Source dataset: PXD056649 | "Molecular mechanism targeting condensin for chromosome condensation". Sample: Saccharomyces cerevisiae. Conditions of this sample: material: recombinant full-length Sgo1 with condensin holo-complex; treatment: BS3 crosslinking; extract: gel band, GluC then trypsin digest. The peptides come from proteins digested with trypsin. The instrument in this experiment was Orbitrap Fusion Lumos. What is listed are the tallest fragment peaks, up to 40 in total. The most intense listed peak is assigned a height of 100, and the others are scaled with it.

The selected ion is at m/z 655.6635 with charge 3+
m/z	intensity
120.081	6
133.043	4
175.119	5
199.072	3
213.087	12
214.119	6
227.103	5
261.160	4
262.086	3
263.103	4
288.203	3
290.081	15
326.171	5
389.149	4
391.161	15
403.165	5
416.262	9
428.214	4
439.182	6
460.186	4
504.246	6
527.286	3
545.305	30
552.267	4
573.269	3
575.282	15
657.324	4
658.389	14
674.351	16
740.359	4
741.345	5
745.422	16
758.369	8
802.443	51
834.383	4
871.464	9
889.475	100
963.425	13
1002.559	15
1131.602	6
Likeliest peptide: FDQIAVC[Carbamidomethyl]EISGSIEQLR (prob. 0.99)
Mods: carbamidomethylation on C7; Mass error: +0.7 ppm; Intensity explained: 85%; From protein: Condensin complex subunit 2 (BRN1, P38170); Precursor neutral mass: 1963.969 Da
Annotation:
y8 889.475
y7 802.443
y4 545.305
y6 745.422
b6 674.351
b3 391.161
y9 1002.559
C[Carbamidomethyl]E internal 290.081
b5 575.282
y5 658.389
b8 963.425
y8-H2O 871.464
y3 416.262
b4 504.246
y10 1131.602
Imm-F 120.081
C[Carbamidomethyl]EI internal 403.165
y1 175.119
AVC[Carbamidomethyl]E internal 460.186
b7 834.383
b6-NH3 657.324
Imm-C(cam) 133.043
VC[Carbamidomethyl]E internal 389.149
DQIA internal 428.214
b2 263.103
y2 288.203
C[Carbamidomethyl]E-CO internal 262.086